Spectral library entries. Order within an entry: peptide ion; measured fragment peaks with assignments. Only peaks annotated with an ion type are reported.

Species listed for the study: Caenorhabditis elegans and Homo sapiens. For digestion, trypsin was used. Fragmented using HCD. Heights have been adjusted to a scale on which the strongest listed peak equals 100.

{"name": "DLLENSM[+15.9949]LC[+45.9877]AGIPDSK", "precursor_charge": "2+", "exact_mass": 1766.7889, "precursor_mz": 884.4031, "MZ": [129.102, 147.113, 201.123, 213.087, 215.139, 216.134, 229.118, 234.145, 243.134, 278.063, 300.118, 342.201, 349.171, 357.176, 428.214, 446.224, 616.331, 687.367, 836.362, 1297.559], "rel": [11, 8, 29, 4, 5, 3, 33, 35, 10, 10, 3, 7, 4, 3, 9, 100, 8, 8, 11, 3], "assignment": ["y1-H2O", "y1", "a2", "PD internal", "LE-CO internal", "y2-H2O", "b2", "y2", "LE internal", "C[+45.9877]AG internal", "PDS internal", "b3", "y3", "LEN internal", "y4-H2O", "y4", "y6", "y7", "y8", "y12"]}
Confidence in the match: very strong, 99%

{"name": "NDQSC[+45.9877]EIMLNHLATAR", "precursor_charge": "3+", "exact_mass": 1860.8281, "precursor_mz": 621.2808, "MZ": [110.072, 175.119, 202.082, 230.077, 341.113, 347.203, 366.078, 418.241, 513.779, 531.324, 570.320, 668.383, 782.424, 895.510, 1026.549, 1139.635], "rel": [26, 45, 33, 62, 29, 25, 45, 80, 40, 54, 32, 48, 96, 91, 100, 24], "assignment": ["Imm-H", "y1", "a2", "b2", "b3-NH3", "y3", "SC[+45.9877]E internal", "y4", "y9 2+", "y5", "y10 2+", "y6", "y7", "y8", "y9", "y10"]}
Confidence in the match: very strong, 99%

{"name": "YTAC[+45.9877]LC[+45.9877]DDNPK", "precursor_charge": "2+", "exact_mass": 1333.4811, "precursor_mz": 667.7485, "MZ": [129.102, 136.076, 145.097, 147.113, 173.092, 193.047, 221.041, 226.155, 235.093, 237.123, 244.165, 247.108, 263.088, 265.118, 318.145, 322.089, 341.182, 358.208, 473.235, 494.101, 588.261, 737.258, 850.342, 999.339, 1070.376, 1171.424], "rel": [13, 100, 8, 10, 8, 6, 6, 9, 8, 55, 37, 55, 6, 19, 25, 7, 8, 16, 17, 5, 9, 40, 26, 30, 44, 13], "assignment": ["y1-H2O", "Imm-Y", "TA-CO internal", "y1", "TA internal", "AC[+45.9877]-CO internal", "AC[+45.9877] internal", "y2-H2O", "C[+45.9877]L-CO internal", "a2", "y2", "b2-H2O", "C[+45.9877]L internal", "b2", "b3-H2O", "TAC[+45.9877] internal", "y3-NH3", "y3", "y4", "C[+45.9877]DDN internal", "y5", "y6", "y7", "y8", "y9", "y10"]}
Confidence in the match: very strong, 99%

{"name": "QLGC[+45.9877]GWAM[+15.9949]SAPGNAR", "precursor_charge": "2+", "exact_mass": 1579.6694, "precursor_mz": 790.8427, "MZ": [159.091, 175.119, 214.155, 224.139, 242.150, 488.162, 497.245, 514.272, 585.309, 672.341, 674.240, 755.378, 819.377, 826.415, 890.411, 1012.489, 1069.511, 1133.519, 1218.508, 1275.535, 1339.536], "rel": [38, 40, 42, 15, 15, 16, 17, 100, 25, 50, 18, 38, 36, 59, 46, 13, 20, 17, 13, 42, 22], "assignment": ["Imm-W", "y1", "a2", "b2-H2O", "b2", "b5-NH3", "y5-NH3", "y5", "y6", "y7", "b6-NH3", "y8-CH4SO", "y8", "y9-CH4SO", "y9", "y10-CH4SO", "y11-CH4SO", "y11", "y12-CH4SO", "y13-CH4SO", "y13"]}
Confidence in the match: very strong, 99%